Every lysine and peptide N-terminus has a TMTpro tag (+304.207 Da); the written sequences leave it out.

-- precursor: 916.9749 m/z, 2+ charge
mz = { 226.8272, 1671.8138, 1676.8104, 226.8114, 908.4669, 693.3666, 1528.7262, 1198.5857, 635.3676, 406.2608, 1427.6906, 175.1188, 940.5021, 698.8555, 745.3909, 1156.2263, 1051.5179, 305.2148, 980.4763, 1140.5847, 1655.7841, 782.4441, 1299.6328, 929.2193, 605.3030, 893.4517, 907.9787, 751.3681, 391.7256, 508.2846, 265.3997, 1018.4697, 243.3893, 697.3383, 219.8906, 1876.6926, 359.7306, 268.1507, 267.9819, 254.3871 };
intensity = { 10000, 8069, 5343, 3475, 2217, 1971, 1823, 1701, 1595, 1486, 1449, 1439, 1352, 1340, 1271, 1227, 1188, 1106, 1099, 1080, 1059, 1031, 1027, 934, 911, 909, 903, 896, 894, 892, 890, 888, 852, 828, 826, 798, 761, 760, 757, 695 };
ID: TQTFASAEANAVYR
Confidence: high
Mods: only the fixed ones
Chemical formula: C74[13C]7H126N20[15N]2O26
Monoisotopic mass: 1831.9389 Da
Mass error: -2.0 ppm
Share of listed intensity explained: 34%
Backbone bonds with an ion: 9 of 13
Protein: Fibronectin type-III domain-containing protein (Bd1117, Q6MNW3)
Position in protein: 377-390
Taxon: Bdellovibrio bacteriovorus
Neutral mass: 1831.935 Da
Labelled peaks: {"175.1188": "y1", "305.2148": "tag ion", "406.2608": "b1", "508.2846": "y4", "605.3030": "y5-17", "635.3676": "b3", "693.3666": "y6", "782.4441": "b4", "893.4517": "y8", "907.9787": "precursor-18^2", "908.4669": "precursor-17^2", "940.5021": "b6", "980.4763": "y9", "1051.5179": "y10", "1140.5847": "b8", "1198.5857": "y11", "1299.6328": "y12", "1427.6906": "y13"}

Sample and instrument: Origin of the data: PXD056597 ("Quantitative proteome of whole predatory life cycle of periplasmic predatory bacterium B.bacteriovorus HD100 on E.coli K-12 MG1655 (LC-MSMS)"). Taxonomy: Bdellovibrio bacteriovorus HD100. The sample: strain: HD100 and K-12 MG1655; material: cell pellet; genotype: wild type; medium: Ca/HEPES buffer. Digestion of the proteins employed trypsin. Instrument = Orbitrap Fusion Lumos.